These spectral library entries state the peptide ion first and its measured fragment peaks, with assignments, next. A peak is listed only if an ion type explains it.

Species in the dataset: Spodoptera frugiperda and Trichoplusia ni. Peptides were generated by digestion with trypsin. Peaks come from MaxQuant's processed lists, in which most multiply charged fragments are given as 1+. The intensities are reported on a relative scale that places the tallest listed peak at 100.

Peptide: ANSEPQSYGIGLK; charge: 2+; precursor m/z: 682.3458
129.1024	16	y_1-H2O
130.0864	11	y_1-NH3
136.0758	28	imm Y
147.1128	22	y_1
158.0925	7	a_2
169.0609	20	b_2-NH3
171.1128	8	int GI
186.0874	53	b_2
189.0868	6	int SE-CO
198.1232	7	int PQ-CO
199.0713	12	int SE-H2O
202.0825	7	int NS
217.0818	14	int SE
226.1186	28	int PQ
255.1090	36	b_3-H2O
256.0905	7	b_3-NH3
273.1193	23	b_3
313.1512	9	int PQS
317.2182	20	y_3
384.1508	9	b_4-H2O
430.3019	7	y_4
487.3238	20	y_5
646.3214	7	int PQSYGI
737.4194	28	y_7
848.4558	6	y_8-NH3
865.4794	8	y_8
945.5082	10	y_9-NH3
962.5305	100	y_9
1178.6095	6	y_11
Chance of being right: 0.99

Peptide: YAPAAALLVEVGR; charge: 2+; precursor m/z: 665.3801
136.0756	81	imm Y
141.1021	59	int AP-CO
157.1334	13	int AL-CO
158.0923	6	y_1-NH3
169.0970	80	int AP
175.1189	32	y_1
185.1287	11	int AL
185.1647	60	int LV-CO
201.1230	26	int VE-CO
207.1125	47	a_2
213.1594	18	int LV
229.1177	14	int VE
232.1402	13	y_2
235.1066	18	b_2
240.1339	74	int APA
256.1647	8	int AAL
311.1718	71	int APAA
328.1856	17	int VEV
331.2071	25	y_3
332.1602	8	b_3
424.2559	30	int PAAAL
460.2520	28	y_4
537.3409	15	int PAAALL
559.3192	69	y_5
672.4031	99	y_6
785.4883	77	y_7
856.5241	78	y_8
927.5608	100	y_9
998.5984	62	y_10
1095.6506	83	y_11
Chance of being right: 0.99